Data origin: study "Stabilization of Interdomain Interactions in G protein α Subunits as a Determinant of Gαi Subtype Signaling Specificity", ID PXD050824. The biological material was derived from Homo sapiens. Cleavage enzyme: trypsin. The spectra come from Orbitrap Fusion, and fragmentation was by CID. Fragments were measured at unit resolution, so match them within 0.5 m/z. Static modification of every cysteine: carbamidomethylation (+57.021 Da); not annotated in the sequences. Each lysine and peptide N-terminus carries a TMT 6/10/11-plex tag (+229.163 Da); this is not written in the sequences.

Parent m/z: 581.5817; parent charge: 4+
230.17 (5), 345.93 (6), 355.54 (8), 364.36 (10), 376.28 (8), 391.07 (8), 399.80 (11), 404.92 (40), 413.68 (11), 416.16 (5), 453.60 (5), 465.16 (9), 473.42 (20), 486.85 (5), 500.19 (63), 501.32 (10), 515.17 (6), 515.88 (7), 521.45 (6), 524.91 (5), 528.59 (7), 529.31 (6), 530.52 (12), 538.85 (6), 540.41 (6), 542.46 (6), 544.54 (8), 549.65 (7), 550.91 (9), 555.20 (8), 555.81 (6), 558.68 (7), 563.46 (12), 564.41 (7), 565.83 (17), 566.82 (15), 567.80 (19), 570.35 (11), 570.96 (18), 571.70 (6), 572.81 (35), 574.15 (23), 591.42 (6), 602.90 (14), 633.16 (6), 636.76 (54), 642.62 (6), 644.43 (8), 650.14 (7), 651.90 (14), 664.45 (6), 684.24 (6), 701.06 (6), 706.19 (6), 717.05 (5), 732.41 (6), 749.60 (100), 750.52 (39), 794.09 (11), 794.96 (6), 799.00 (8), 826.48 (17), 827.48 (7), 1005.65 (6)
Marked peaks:
  364.36 b5++
  413.68 b6++
  416.16 b2
  486.85 y6++
  500.19 y4
  501.32 y4 isotope
  530.52 y7++
  636.76 y15+++
  644.43 y9++
  701.06 y10++
  749.60 y11++
  799.00 y12++
  826.48 b6
  827.48 b6 isotope
ID: SVHSSVPLLN(deam)SKDPIDR - 0.95
PTMs: deamidation on N10
Elemental formula: C96[13C]8H173N25[15N]2O32
Error: +1.2 ppm
Explained intensity: 37%
Bonds covered: 8 of 16
Source protein: Acetyl-CoA carboxylase 1 (ACACA, Q13085)
Residues: 1905-1921
Protein's organism: Homo sapiens
Residues the ladder does not order: S1-V2, H3-S5, L9-N10, K12-D13, P14-R17